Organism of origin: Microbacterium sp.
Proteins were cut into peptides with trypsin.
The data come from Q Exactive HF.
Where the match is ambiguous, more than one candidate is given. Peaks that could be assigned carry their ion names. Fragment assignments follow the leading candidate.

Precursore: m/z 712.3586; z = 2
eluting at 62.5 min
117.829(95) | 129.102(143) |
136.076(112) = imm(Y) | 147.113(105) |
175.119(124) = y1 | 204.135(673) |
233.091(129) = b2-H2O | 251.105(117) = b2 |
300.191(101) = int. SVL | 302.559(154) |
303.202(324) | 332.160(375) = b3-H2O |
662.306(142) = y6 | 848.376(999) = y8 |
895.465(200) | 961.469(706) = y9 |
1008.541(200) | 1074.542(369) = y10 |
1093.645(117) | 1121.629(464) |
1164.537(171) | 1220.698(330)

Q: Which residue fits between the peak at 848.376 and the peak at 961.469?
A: Taking the difference yields 113.093, in agreement with leucine or isoleucine (L/I), residue mass 113.084.

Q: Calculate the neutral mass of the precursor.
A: That works out to 1422.703 Da: (m/z − 1.00728) × 2.

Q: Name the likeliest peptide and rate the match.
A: YSVLLGEGTAEER (prob. 99%)
Probable co-eluting peptide: IGAEVRPGDILVGK (2+, m/z 712.42): y1 147.11, y2 204.14, y3 303.20, b9 895.47, b10 1008.54, b11 1121.63, b12 1220.70